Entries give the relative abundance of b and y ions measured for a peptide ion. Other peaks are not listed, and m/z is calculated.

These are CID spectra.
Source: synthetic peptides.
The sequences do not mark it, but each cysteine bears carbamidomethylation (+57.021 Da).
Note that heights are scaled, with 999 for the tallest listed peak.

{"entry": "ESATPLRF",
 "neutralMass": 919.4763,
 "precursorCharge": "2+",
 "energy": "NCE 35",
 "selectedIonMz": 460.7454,
 "mass": [166.09, 217.08, 266.67, 288.12, 317.19, 322.19, 352.71, 378.21, 389.17, 396.22, 435.27, 486.22, 532.32, 599.30, 633.37, 704.41, 755.40, 791.44],
 "I": [36, 10, 46, 6, 27, 37, 1, 22, 41, 5, 12, 3, 999, 3, 38, 28, 16, 2],
 "label": ["y1", "b2", "y4^2+", "b3", "y5^2+", "y2", "y6^2+", "b7^2+", "b4", "y7^2+", "y3", "b5", "y4", "b6", "y5", "y6", "b7", "y7"]}

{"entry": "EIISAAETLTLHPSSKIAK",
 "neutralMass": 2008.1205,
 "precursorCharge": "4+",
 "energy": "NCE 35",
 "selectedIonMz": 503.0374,
 "mass": [147.11, 166.12, 211.80, 218.15, 230.17, 243.13, 244.15, 317.20, 327.53, 331.23, 356.22, 361.22, 365.73, 398.91, 432.59, 459.33, 475.61, 490.80, 514.29, 522.97, 541.32, 546.36, 560.31, 585.32, 589.67, 597.86, 598.00, 621.68, 627.37, 648.39, 688.87, 712.91, 714.37, 730.45, 732.39, 748.43, 775.91, 783.95, 815.41, 867.50],
 "I": [5, 2, 7, 4, 18, 57, 7, 6, 5, 7, 22, 112, 21, 106, 123, 55, 235, 200, 17, 685, 417, 543, 21, 45, 999, 272, 272, 81, 1, 381, 4, 128, 50, 11, 8, 200, 2, 38, 19, 1],
 "label": ["y1", "y3^2+", "y6^3+", "y2", "y4^2+", "b2", "y7^3+", "y6^2+", "y9^3+", "y3", "b3", "y10^3+", "y7^2+", "y11^3+", "y12^3+", "y4", "y13^3+", "y9^2+", "b5", "y15^3+", "y10^2+", "y5", "b16^3+", "b6", "y17^3+", "y11^2+", "b17^3+", "b18^3+", "y18^3+", "y12^2+", "b13^2+", "y13^2+", "b7", "y7", "b14^2+", "y14^2+", "b15^2+", "y15^2+", "b8", "y8"]}

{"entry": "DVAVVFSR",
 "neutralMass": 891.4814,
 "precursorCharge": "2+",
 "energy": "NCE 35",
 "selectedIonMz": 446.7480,
 "mass": [175.12, 215.10, 262.15, 286.14, 304.18, 339.70, 385.21, 389.23, 409.22, 484.28, 508.29, 607.36, 631.34, 678.39, 718.38, 777.46],
 "I": [24, 341, 62, 300, 10, 81, 740, 12, 379, 280, 999, 363, 70, 911, 33, 1],
 "label": ["y1", "b2", "y2", "b3", "y5^2+", "y6^2+", "b4", "y7^2+", "y3", "b5", "y4", "y5", "b6", "y6", "b7", "y7"]}

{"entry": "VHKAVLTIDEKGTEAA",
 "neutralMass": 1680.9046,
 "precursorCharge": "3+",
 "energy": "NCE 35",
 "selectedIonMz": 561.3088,
 "mass": [161.09, 183.12, 237.13, 268.17, 288.65, 290.13, 324.71, 353.17, 365.23, 375.24, 391.18, 410.69, 431.78, 436.27, 448.20, 467.23, 489.29, 517.75, 535.34, 553.81, 574.30, 576.30, 617.86, 623.83, 646.37, 648.42, 659.35, 696.90, 705.34, 723.40, 749.47, 761.42, 791.93, 796.94, 820.37, 862.55, 933.45, 977.58, 1034.50, 1106.62, 1147.58, 1234.72, 1246.65],
 "I": [17, 4, 98, 6, 6, 8, 92, 14, 12, 123, 6, 23, 387, 30, 28, 124, 198, 106, 116, 47, 15, 61, 112, 16, 25, 213, 7, 136, 164, 218, 157, 999, 30, 991, 613, 42, 136, 21, 46, 13, 2, 1, 1],
 "label": ["y2", "b3^2+", "b2", "b5^2+", "y6^2+", "y3", "b6^2+", "y7^2+", "b3", "b7^2+", "y4", "y8^2+", "b8^2+", "b4", "y5", "y9^2+", "b9^2+", "y10^2+", "b5", "b10^2+", "y11^2+", "y6", "b11^2+", "y12^2+", "b12^2+", "b6", "y13^2+", "b13^2+", "y7", "y14^2+", "b7", "b14^2+", "y15^2+", "b15^2+", "y8", "b8", "y9", "b9", "y10", "b10", "y11", "b11", "y12"]}

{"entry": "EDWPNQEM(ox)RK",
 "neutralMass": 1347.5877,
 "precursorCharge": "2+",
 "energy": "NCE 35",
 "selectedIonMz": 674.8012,
 "mass": [245.08, 303.21, 354.18, 411.20, 431.16, 450.25, 459.73, 528.21, 552.77, 579.29, 601.75, 610.28, 707.35, 770.31, 821.39, 899.35, 918.45, 1046.39, 1104.53, 1202.49, 1219.55],
 "I": [3, 9, 1, 15, 16, 31, 136, 8, 999, 23, 21, 69, 12, 7, 17, 9, 128, 2, 2, 9, 2],
 "label": ["b2", "y2", "y5^2+", "y6^2+", "b3", "y3", "y7^2+", "b4", "y8^2+", "y4", "b9^2+", "y9^2+", "y5", "b6", "y6", "b7", "y7", "b8", "y8", "b9", "y9"]}

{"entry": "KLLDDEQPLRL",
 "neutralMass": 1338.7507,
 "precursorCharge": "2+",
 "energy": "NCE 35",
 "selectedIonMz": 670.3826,
 "mass": [242.19, 288.20, 293.17, 355.27, 378.22, 401.29, 470.24, 470.30, 493.25, 498.34, 549.79, 585.32, 604.84, 606.34, 626.40, 714.37, 755.44, 842.43, 870.47, 939.48, 985.49, 1052.56, 1098.58, 1208.66, 1211.66],
 "I": [83, 117, 15, 125, 4, 17, 463, 463, 31, 819, 45, 460, 746, 64, 408, 200, 960, 258, 999, 58, 631, 134, 921, 4, 442],
 "label": ["b2", "y2", "b5^2+", "b3", "y6^2+", "y3", "b8^2+", "b4", "y8^2+", "y4", "y9^2+", "b5", "b10^2+", "y10^2+", "y5", "b6", "y6", "b7", "y7", "b8", "y8", "b9", "y9", "b10", "y10"]}

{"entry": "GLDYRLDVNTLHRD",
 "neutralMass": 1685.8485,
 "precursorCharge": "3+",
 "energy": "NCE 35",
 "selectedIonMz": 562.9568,
 "mass": [171.11, 214.11, 270.65, 286.14, 290.15, 303.16, 321.17, 378.19, 417.21, 427.20, 427.73, 449.20, 466.75, 485.24, 523.77, 540.29, 574.29, 605.30, 619.83, 630.83, 641.34, 699.36, 701.37, 718.39, 755.38, 758.88, 777.41, 815.42, 833.42, 854.45, 932.48, 969.47, 1046.53, 1082.56, 1147.57, 1260.66],
 "I": [29, 47, 33, 32, 55, 9, 59, 93, 17, 835, 835, 7, 48, 23, 50, 300, 70, 33, 50, 19, 214, 66, 215, 20, 131, 999, 16, 14, 402, 22, 131, 4, 56, 2, 39, 14],
 "label": ["b2", "y3^2+", "y4^2+", "b3", "y2", "b5^2+", "y5^2+", "y6^2+", "b7^2+", "y3", "y7^2+", "b4", "b8^2+", "y8^2+", "b9^2+", "y4", "b10^2+", "b5", "y10^2+", "b11^2+", "y5", "b12^2+", "y11^2+", "b6", "y6", "y12^2+", "b13^2+", "y13^2+", "b7", "y7", "b8", "y8", "b9", "y9", "b10", "b11"]}

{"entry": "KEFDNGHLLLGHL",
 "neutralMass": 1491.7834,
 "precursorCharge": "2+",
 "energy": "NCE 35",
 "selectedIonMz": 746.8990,
 "mass": [258.14, 269.16, 326.18, 333.22, 346.16, 405.21, 414.69, 430.26, 439.27, 471.23, 487.28, 520.24, 527.77, 544.80, 552.35, 584.31, 612.82, 618.33, 634.28, 665.43, 681.35, 682.85, 802.49, 828.36, 859.51, 941.45, 973.56, 1054.53, 1088.58, 1167.62, 1224.64, 1235.65, 1361.70, 1364.70],
 "I": [20, 96, 180, 1, 4, 18, 7, 6, 179, 11, 24, 261, 15, 25, 175, 19, 34, 132, 38, 149, 999, 341, 69, 108, 102, 164, 425, 289, 81, 423, 190, 140, 1, 51],
 "label": ["b2", "y2", "y3", "y6^2+", "b6^2+", "b3", "b7^2+", "y8^2+", "y4", "b8^2+", "y9^2+", "b4", "b9^2+", "y10^2+", "y5", "b10^2+", "b11^2+", "y11^2+", "b5", "y6", "b12^2+", "y12^2+", "y7", "b7", "y8", "b8", "y9", "b9", "y10", "b10", "b11", "y11", "b12", "y12"]}

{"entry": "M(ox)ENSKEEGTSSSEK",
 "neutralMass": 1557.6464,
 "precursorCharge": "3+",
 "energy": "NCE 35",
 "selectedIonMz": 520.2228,
 "mass": [147.11, 269.13, 276.16, 277.09, 303.63, 319.65, 348.16, 363.19, 368.15, 391.13, 412.69, 432.67, 450.22, 461.18, 477.21, 478.16, 511.71, 537.25, 541.25, 584.77, 598.74, 606.26, 638.30, 641.79, 642.26, 695.32, 706.31, 706.78, 735.30, 824.36, 864.34, 921.36, 953.41, 1022.41],
 "I": [15, 32, 17, 133, 4, 42, 8, 50, 75, 75, 18, 212, 170, 93, 90, 662, 226, 508, 87, 271, 7, 37, 187, 999, 999, 435, 249, 249, 80, 58, 80, 17, 44, 24],
 "label": ["y1", "y5^2+", "y2", "b2", "b5^2+", "y6^2+", "y7^2+", "y3", "b6^2+", "b3", "y8^2+", "b7^2+", "y4", "b8^2+", "y9^2+", "b4", "b9^2+", "y5", "y10^2+", "y11^2+", "b11^2+", "b5", "y6", "y12^2+", "b12^2+", "y7", "y13^2+", "b13^2+", "b6", "y8", "b7", "b8", "y9", "b9"]}